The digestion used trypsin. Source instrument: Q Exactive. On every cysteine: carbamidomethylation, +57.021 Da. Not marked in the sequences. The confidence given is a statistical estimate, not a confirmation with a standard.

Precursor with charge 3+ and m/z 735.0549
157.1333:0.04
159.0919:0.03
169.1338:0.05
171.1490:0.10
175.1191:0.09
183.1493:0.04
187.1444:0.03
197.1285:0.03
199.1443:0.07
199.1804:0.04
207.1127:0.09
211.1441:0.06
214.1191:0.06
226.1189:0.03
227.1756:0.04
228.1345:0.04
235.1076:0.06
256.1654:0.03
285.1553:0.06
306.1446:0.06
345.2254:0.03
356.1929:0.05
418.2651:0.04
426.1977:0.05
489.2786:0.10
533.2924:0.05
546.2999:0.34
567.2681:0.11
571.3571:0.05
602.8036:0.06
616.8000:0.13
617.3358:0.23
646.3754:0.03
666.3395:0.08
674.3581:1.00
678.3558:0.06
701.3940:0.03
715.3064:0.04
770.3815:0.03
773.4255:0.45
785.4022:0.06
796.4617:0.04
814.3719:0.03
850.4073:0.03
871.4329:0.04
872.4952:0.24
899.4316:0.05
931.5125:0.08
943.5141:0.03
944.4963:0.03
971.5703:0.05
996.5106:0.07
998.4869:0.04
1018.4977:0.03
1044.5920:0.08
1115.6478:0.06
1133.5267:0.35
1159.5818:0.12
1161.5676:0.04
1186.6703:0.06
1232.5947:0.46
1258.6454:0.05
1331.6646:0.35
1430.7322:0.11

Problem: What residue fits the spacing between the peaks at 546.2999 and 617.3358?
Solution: Here the gap is 71.0359, a match for alanine (A) with its residue mass of 71.0371.

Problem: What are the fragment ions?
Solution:
175.1191 → y1
345.2254 → y3
489.2786 → y5
546.2999 → y6
617.3358 → y7
674.3581 → y8
773.4255 → y9
872.4952 → y10
971.5703 → y11
235.1076 → b2
306.1446 → b3
770.3815 → b7
871.4329 → b8
1018.4977 → b9
1133.5267 → b10
567.2681 → b10 2+
1232.5947 → b11
616.8000 → b11 2+
1331.6646 → b12
666.3395 → b12 2+
1430.7322 → b13
207.1127 → a2
171.1490 → internal-VV-CO
199.1443 → internal-VV
228.1345 → internal-VGA
256.1654 → internal-VVG

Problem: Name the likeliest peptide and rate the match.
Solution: {"AYAIVDHTFDVVVVGAGGSGLR": 0.99}
Looks chimeric with: AAAAAAIDAVIDGITK, 2+, precursor 735.91. Ions: b3 214.1191, b4 285.1553, b5 356.1929, y4 418.2651, y5 533.2924, y6 646.3754, y9 931.5125, y10 1044.5920, y12 1186.6703